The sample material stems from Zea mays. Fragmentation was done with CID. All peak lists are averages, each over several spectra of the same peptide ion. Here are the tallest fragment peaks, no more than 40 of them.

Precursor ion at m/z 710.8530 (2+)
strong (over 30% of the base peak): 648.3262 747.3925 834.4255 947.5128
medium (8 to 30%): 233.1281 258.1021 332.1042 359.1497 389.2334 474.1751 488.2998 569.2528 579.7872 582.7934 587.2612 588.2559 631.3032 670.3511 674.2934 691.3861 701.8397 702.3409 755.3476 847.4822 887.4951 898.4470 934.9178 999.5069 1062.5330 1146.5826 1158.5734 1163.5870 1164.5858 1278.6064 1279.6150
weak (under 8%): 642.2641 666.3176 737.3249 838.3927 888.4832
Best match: AADTDLSVC(cam)VLEK (99%)
Elemental formula: C59H101N15O23S
Theoretical neutral mass: 1419.6915 Da
Matched intensity: 71%
Backbone bonds with an ion: 9 of 12
Residues the ladder does not order: L11-K13
Assignments: [(258.1021, "b3"), (332.1042, "internal-DTD"), (359.1497, "b4"), (389.2334, "y3"), (474.1751, "b5"), (488.2998, "y4"), (569.2528, "b6-H2O"), (587.2612, "b6"), (588.2559, "b6 13C"), (631.3032, "y5-NH3"), (648.3262, "y5"), (666.3176, "y12-H2O++"), (674.2934, "b7"), (701.8397, "prec-H2O++"), (747.3925, "y6"), (755.3476, "b8-H2O"), (834.4255, "y7"), (947.5128, "y8"), (1062.5330, "y9"), (1163.5870, "y10"), (1164.5858, "y10 13C"), (1278.6064, "y11"), (1279.6150, "y11 13C")]